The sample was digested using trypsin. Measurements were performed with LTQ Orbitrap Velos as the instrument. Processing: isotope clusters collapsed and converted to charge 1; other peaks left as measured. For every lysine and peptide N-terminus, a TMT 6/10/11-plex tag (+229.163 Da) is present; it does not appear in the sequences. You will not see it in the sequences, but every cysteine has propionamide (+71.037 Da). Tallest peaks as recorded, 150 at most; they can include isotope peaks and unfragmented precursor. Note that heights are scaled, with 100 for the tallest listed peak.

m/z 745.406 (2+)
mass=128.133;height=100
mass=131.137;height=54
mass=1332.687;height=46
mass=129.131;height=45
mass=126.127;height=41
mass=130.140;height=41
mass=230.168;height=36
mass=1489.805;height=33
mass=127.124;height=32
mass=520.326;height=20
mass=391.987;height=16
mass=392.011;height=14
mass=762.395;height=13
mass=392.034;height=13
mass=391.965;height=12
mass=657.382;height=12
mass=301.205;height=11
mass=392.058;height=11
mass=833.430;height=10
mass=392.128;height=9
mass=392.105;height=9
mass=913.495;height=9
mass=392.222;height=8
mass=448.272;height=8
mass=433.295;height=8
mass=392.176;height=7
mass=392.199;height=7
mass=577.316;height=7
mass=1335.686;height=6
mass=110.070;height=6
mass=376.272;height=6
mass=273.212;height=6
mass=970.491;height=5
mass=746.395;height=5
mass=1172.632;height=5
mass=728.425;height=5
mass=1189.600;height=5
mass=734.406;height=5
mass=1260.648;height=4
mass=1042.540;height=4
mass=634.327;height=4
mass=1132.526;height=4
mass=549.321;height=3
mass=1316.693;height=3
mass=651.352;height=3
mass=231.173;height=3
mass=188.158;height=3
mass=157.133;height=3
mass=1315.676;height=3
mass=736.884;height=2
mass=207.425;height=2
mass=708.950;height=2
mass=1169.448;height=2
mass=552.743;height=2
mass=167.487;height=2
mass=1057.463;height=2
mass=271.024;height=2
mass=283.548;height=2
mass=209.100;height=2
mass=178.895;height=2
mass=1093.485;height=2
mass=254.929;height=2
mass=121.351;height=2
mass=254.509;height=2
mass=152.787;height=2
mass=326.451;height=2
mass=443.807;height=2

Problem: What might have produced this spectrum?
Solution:
1. AFEGQAHSGK - fairly high, 90%

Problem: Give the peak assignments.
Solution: 110.070 -> H immonium, 126.127 -> tag reporter, 127.124 -> tag reporter, 128.133 -> tag reporter, 129.131 -> tag reporter, 130.140 -> tag reporter, 131.137 -> tag reporter, 230.168 -> intact tag, 231.173 -> intact tag iso1, 273.212 -> a1, 301.205 -> b1, 376.272 -> y1, 433.295 -> y2, 448.272 -> b2, 520.326 -> y3, 549.321 -> a3, 577.316 -> b3, 634.327 -> b4, 657.382 -> y4, 728.425 -> y5, 736.884 -> prec-NH3^2, 762.395 -> b5, 833.430 -> b6, 913.495 -> y7, 970.491 -> b7, 1042.540 -> y8, 1189.600 -> y9, 1489.805 -> prec

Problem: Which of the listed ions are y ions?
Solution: y1, y2, y3, y4, y5, y7, y8 and y9.

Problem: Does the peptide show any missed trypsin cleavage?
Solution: It has none.

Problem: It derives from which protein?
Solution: Solute carrier family 2, facilitated glucose transporter member 3 (Slc2a3, P32037), residues 464 to 473.